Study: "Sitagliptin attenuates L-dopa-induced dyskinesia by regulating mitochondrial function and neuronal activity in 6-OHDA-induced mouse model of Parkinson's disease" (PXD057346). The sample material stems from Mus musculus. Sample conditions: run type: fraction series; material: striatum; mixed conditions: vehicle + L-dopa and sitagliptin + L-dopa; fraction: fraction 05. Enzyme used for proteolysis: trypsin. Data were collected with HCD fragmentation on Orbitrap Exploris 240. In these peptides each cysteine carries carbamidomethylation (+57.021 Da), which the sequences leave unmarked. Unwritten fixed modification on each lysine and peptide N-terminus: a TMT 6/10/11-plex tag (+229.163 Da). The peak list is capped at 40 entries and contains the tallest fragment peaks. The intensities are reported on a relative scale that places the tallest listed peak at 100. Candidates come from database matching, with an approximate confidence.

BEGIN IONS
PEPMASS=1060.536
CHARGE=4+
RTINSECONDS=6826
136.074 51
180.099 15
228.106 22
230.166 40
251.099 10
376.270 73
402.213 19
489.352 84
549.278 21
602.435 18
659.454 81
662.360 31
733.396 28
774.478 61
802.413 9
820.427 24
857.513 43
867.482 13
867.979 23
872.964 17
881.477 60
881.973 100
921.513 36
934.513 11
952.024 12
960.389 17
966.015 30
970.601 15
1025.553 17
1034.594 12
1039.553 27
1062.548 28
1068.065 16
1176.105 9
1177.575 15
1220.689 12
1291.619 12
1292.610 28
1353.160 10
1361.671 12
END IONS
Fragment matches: 881.973 b12^2+i, 489.352 y2, 659.454 y4, 376.270 y1, 774.478 y5, 881.477 b12^2, 136.074 immonium Y, 857.513 y6-64, 230.166 tag ion, 921.513 y6, 662.360 b4, 733.396 b5, 1062.548 b8, 820.427 b6, 549.278 b3, 402.213 b2, 602.435 y3, 872.964 b12-17^2, 970.601 y7-64, 1220.689 y9-64, 1291.619 b10, 1034.594 y7, 251.099 int SY, 802.413 b6-18
Best candidate: GDFLASLENDIKPAFGTNQEDYASYIM(ox)N(deam)GIIK (fair, 75%) or GDFLASLEN(deam)DIKPAFGTNQEDYASYIM(ox)NGIIK (speculative, 15%)
The doubt is over which residue is modified.
Taxon: Mus musculus; Precursor neutral mass: 4238.115 Da